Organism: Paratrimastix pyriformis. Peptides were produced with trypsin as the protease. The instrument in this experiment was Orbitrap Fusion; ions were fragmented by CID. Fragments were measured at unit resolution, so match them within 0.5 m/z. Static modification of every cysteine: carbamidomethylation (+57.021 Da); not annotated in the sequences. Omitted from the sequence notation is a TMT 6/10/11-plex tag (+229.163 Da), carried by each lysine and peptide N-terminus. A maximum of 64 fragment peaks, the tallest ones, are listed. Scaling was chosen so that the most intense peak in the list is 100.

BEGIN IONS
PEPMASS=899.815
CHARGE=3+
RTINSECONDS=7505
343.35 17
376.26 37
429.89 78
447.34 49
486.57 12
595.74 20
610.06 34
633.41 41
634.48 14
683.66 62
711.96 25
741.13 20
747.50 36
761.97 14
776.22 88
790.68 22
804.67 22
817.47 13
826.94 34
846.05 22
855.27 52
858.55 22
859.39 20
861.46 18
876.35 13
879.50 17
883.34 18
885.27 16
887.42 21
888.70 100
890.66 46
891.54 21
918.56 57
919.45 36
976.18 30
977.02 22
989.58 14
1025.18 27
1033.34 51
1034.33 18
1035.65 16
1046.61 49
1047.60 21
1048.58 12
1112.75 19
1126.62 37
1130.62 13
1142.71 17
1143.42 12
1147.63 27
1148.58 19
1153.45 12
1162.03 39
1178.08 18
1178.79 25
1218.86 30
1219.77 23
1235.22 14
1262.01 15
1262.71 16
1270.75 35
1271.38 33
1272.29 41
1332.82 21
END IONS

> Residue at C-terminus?
Lysine (K).

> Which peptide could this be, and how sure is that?
IFRPDNFVFGQTGAGNNWAK
Posterior probability: 0.99
Not ruled out: none

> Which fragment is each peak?
776.22 -> b(11)²⁺; 429.89 -> b(5)²⁺; 683.66 -> b(9)²⁺; 918.56 -> y(6); 855.27 -> b(13)²⁺; 1033.34 -> b(17)²⁺; 1046.61 -> y(8); 447.34 -> y(2); 890.66 -> b(14)²⁺; 633.41 -> y(3); 1162.03 -> b(19)²⁺; 376.26 -> y(1); 919.45 -> y(6)+i; 747.50 -> y(4); 610.06 -> b(8)²⁺; 826.94 -> b(12)²⁺; 976.18 -> b(16)²⁺; 1218.86 -> b(8); 1147.63 -> y(9); 711.96 -> b(10)²⁺; 1219.77 -> b(8)+i; 846.05 -> b(13)-H2O²⁺; 858.55 -> b(5); 1047.60 -> y(8)+i; 1332.82 -> y(11); 1148.58 -> y(9)+i; 861.46 -> y(5); 1178.08 -> y(19)²⁺; 343.35 -> b(1); 989.58 -> y(7); 634.48 -> y(3)+i; 817.47 -> b(12)-H2O²⁺; 1130.62 -> y(9)-NH3